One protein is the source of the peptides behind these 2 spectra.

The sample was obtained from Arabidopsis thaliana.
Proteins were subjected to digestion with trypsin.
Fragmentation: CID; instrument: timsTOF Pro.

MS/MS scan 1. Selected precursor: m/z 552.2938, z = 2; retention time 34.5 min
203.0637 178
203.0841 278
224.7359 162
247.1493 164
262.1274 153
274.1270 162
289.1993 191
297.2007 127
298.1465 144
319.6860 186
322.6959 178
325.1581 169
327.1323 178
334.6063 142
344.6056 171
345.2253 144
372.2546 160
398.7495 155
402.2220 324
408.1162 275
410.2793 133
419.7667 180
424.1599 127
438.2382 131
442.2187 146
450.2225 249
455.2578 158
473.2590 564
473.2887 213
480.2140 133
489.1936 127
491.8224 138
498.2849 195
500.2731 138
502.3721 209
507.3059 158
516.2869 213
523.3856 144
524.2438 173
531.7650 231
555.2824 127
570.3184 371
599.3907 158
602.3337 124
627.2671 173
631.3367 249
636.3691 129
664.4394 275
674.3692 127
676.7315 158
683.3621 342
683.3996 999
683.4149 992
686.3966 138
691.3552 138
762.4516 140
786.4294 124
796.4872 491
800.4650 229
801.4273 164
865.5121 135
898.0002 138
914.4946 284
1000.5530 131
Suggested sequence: C[Carbamidomethyl]LKAPILSDS (confidence 0.98)
Peak identities: b2 = 274.1270 | b7²⁺ = 398.7495 | b3 = 402.2220 | int(LKAP) = 410.2793 | b4 = 473.2590 | b5 = 570.3184 | y6 = 631.3367 | b6 = 683.3996 | b7 = 796.4872 | b8-H2O = 865.5121

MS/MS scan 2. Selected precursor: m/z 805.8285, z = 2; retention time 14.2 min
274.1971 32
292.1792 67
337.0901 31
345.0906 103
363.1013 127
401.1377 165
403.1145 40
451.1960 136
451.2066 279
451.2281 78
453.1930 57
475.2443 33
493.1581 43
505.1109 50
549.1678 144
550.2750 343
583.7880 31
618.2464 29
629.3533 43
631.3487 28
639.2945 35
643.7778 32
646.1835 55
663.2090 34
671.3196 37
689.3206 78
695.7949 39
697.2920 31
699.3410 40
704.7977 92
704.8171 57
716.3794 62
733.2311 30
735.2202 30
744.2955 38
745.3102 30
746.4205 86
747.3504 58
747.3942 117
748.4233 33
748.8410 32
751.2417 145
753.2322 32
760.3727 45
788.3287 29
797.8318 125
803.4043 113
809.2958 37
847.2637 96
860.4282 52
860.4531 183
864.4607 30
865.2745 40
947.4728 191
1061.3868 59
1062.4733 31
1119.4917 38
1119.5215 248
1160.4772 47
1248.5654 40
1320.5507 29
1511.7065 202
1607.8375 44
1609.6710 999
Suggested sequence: DSC[Carbamidomethyl]Q[Deamidated]GDSGGPVVC[Carbamidomethyl]SGK (confidence 0.99)
Peak identities: b3-H2O = 345.0906 | b3 = 363.1013 | y4 = 451.1960 | b5 = 549.1678 | y5 = 550.2750 | b6-H2O = 646.1835 | y14-H2O²⁺ = 695.7949 | y14²⁺ = 704.7977 | b7-H2O = 733.2311 | b7 = 751.2417 | y8 = 803.4043 | b9-H2O = 847.2637 | y9 = 860.4282 | b9 = 865.2745 | y10 = 947.4728 | b11 = 1061.3868 | y11 = 1062.4733 | y12 = 1119.5215 | b12 = 1160.4772 | y13 = 1248.5654

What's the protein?
Serine protease 1 (PRSS1, P00760, Bos taurus).

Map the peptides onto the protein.
CLKAPILSDS (160-169), DSCQGDSGGPVVCSGK (194-209).

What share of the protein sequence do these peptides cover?
The protein has 246 residues and they cover 26 of them (11%).